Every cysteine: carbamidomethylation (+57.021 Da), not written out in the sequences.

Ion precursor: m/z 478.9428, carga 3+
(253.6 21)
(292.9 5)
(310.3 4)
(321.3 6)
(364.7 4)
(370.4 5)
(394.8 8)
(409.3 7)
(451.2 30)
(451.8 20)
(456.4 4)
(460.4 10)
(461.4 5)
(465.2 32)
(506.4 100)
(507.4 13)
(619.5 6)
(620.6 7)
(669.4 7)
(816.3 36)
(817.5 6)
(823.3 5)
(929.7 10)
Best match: ITHLFGFLPYVK
Conf.: very strong
Mods: none | Chemical formula: C73H107N15O15 | Calculated monoisotopic mass: 1433.8071 Da | Matched intensity: 72% | Organism: Oryza sativa | Observed mass: 1433.807 Da
Peak identities:
253.6 y4(2+)
310.3 y5(2+)
409.3 y3
456.4 b8-H2O(2+)
465.2 b4 or b8(2+)
506.4 y4
507.4 y4+i
619.5 y5
669.4 b6
816.3 b7
817.5 b7+i
823.3 y7
929.7 b8

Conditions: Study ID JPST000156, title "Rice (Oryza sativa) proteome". The sample comes from Oryza sativa. Shotgun proteogenomics of undifferentiated cultured rice cells to build a proteome database that maps peptides to the rice genome and finds novel gene features. Tryptic digests were analysed unfractionated or after strong cation exchange or isoelectric focusing fractionation. Sample conditions: material: undifferentiated cultured cells; extract: tryptic digest. The proteins had been digested by trypsin. Acquisition instrument: LTQ Orbitrap. Fragment tolerance: 0.5 m/z.